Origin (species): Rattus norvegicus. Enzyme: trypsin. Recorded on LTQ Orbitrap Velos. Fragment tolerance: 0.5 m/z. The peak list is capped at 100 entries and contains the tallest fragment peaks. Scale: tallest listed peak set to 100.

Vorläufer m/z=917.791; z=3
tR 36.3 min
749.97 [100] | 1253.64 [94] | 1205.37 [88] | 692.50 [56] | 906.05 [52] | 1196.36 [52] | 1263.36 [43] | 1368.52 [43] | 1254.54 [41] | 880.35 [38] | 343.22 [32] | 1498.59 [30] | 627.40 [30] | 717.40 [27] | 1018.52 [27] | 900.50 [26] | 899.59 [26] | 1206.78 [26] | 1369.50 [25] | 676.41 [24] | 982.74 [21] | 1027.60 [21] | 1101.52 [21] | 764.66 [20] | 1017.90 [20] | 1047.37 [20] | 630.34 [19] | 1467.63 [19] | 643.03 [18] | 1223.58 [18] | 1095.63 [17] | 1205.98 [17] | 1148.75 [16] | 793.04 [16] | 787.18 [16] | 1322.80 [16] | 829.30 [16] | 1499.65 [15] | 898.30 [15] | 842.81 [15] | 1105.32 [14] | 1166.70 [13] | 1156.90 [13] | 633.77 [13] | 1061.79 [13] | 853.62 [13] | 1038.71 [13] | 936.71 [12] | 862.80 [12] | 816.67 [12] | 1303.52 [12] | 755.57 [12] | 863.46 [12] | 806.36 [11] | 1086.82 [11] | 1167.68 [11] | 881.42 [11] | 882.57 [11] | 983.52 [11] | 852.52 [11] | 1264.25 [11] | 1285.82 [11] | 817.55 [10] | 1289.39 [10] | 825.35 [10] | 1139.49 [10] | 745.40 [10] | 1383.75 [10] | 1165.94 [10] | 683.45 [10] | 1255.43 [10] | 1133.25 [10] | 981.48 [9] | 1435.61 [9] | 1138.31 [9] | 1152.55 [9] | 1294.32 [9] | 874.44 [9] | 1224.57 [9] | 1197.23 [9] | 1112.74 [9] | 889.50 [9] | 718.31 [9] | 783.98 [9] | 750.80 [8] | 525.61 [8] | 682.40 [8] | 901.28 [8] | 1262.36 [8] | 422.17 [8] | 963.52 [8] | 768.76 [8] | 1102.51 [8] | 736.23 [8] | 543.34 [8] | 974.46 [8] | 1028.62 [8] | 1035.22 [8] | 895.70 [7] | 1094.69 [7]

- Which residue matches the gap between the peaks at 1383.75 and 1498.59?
  The residue mass of aspartate (D) is 115.03, which matches the gap of 114.84.

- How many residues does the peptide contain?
  Its length is 25 residues.

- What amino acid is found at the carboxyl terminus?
  Residue: arginine (R).

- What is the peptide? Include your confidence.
  - GRHILVTGESSFVDPEFYSSSIPAR 0.90

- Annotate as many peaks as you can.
  b14++ at 749.97, y11 at 1253.64, b22++ at 1205.37, b13++ at 692.50, b22-H2O++ at 1196.36, y12 at 1368.52, y11 isotope at 1254.54, y8 at 880.35, y3 at 343.22, b14 at 1498.59, y7 at 717.40, y12 isotope at 1369.50, b6 at 676.41, y9 at 1027.60, b18++ at 1017.90, y6 at 630.34, y13 at 1467.63, b12++ at 643.03, b21++ at 1148.75, b14 isotope at 1499.65, b20++ at 1105.32, b19++ at 1061.79, y19++ at 1038.71, b17++ at 936.71, y8 isotope at 881.42, b24++ at 1289.39, y10-NH3 or b21-H2O++ at 1139.49, b13 at 1383.75, y7 isotope at 718.31, b9 at 963.52, y5 at 543.34, y9 isotope at 1028.62

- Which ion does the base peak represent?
  Identity of m/z 749.97: b14++ - the first 14 residues (GRHILVTGESSFVD), charge 2+.

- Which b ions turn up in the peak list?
  b6, b9, b12, b13, b14, b17, b18, b19, b20, b21, b22 and b24.